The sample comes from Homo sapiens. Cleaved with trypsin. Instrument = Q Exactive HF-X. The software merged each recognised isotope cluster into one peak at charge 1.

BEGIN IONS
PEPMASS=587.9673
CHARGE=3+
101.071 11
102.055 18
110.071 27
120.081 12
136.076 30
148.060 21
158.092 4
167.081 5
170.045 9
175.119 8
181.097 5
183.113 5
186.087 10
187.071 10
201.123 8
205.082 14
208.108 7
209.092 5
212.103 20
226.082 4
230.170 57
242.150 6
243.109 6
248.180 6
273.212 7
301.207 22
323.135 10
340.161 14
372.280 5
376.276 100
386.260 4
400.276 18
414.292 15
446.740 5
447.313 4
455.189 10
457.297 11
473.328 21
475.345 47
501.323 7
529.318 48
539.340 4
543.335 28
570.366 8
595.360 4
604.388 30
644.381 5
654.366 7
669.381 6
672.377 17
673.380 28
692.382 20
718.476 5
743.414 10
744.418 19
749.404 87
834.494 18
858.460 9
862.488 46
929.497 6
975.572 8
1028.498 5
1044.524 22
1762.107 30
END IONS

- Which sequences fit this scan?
  (+229.16)-AVEYGLIQPNQDGE (confidence 0.99)

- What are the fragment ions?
  148.060 = y1 | 205.082 = y2 | 301.207 = b1 | 400.276 = b2 | 529.318 = b3 | 692.382 = b4 | 749.404 = b5 | 862.488 = b6 | 975.572 = b7 | 187.071 = y2-H2O | 273.212 = a1 | 372.280 = a2 | 501.323 = a3 | 834.494 = a6 | 340.161 = int(QPN) | 455.189 = int(PNQD) | 101.071 = immonium Q | 102.055 = immonium E | 136.076 = immonium Y | 230.170 = tag ion